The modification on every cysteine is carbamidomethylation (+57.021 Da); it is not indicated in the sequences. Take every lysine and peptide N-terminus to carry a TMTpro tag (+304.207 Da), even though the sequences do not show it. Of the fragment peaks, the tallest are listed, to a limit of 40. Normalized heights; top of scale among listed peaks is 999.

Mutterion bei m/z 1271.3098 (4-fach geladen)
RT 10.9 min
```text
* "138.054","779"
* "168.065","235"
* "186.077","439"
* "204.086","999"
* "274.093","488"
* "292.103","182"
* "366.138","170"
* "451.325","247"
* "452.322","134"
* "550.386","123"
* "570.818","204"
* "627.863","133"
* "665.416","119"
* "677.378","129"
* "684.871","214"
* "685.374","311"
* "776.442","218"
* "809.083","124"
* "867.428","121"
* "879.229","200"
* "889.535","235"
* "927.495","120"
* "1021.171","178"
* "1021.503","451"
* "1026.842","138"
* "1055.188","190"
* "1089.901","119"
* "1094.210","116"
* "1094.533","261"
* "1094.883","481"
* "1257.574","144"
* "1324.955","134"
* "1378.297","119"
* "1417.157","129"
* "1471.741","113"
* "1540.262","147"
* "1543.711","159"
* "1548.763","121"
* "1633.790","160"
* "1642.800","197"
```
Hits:
#1 DGSIVIHNLDYSDN(+2001.69)GTFTCDVK with an M+2 precursor: 90%
Chemical formula: C197[13C]14H333N35[15N]4O101S
Intensity explained: 60%
Backbone bonds with an ion: 9 of 21
From protein: Myelin protein P0 (MPZ, P25189)
Residues: 109-130
Species: Homo sapiens
Peaks accounted for: HexNAc fragment (138.054), HexNAc-2H2O (168.065), HexNAc-H2O (186.077), HexNAc (204.086), NeuAc-H2O (274.093), NeuAc (292.103), HexHexNAc (366.138), y1 (451.325), y2 (550.386), b8 2+ (570.818), y3 (665.416), b4 (677.378), b10 2+ (684.871), b10 2+ isotope (685.374), b5 (776.442), b13 2+ (867.428), b6 (889.535), Y0 3+ (1026.842), Y1 3+ (1094.533)

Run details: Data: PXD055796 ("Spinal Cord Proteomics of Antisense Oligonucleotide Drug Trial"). In terms of species, the sample is from Homo sapiens. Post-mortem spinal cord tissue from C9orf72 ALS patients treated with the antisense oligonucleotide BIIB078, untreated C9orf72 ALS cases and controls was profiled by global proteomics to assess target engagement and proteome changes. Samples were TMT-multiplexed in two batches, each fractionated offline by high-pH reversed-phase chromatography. Digestion was done with trypsin. Mass spectrometer Orbitrap Astral, fragmentation HCD.